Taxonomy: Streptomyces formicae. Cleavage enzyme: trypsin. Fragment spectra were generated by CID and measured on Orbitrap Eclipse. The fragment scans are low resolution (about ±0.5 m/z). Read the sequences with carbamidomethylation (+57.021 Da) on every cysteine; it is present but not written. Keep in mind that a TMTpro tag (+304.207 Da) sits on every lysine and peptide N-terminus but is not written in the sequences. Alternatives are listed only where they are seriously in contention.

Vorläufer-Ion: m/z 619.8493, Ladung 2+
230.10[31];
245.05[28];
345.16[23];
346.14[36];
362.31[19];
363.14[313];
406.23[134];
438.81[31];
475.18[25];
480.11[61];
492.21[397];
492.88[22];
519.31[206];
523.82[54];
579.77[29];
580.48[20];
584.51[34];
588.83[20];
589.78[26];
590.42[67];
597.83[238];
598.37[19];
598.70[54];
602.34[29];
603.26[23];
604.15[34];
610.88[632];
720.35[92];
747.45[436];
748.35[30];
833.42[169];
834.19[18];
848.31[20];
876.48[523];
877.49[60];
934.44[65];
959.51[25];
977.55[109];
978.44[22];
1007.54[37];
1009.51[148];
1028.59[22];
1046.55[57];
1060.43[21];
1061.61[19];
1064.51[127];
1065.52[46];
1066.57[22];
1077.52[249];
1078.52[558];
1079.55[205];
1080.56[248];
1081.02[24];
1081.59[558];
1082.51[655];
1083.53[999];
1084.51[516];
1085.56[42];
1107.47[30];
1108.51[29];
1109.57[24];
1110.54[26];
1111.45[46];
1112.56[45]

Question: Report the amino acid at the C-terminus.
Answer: R, arginine.

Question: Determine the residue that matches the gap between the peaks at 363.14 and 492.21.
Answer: The spacing of 129.07 matches glutamate (E), whose residue mass is 129.04.

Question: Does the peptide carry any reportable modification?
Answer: No modifications to list.

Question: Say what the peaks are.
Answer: 245.05 y2-NH3; 345.16 y3-H2O; 346.14 y3-NH3; 363.14 y3; 406.23 b1; 475.18 y4-NH3; 492.21 y4; 519.31 b2; 590.42 a3; 604.15 y5-NH3; 610.88 precursor-H2O²⁺; 720.35 y6; 747.45 b4; 748.35 b4 M+1; 833.42 y7; 876.48 b5; 877.49 b5 M+1; 959.51 b6-H2O; 977.55 b6; 978.44 b6 M+1; 1046.55 b7-H2O; 1064.51 b7; 1065.52 b7 M+1

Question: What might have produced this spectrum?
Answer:
* TLVEETSR | 99%

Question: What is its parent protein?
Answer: CobN component of cobalt chelatase involved in B12 biosynthesis (KY5_6081c, A0A291QHA5), residues 1144 to 1151 (other genes whose proteins hold it: 1).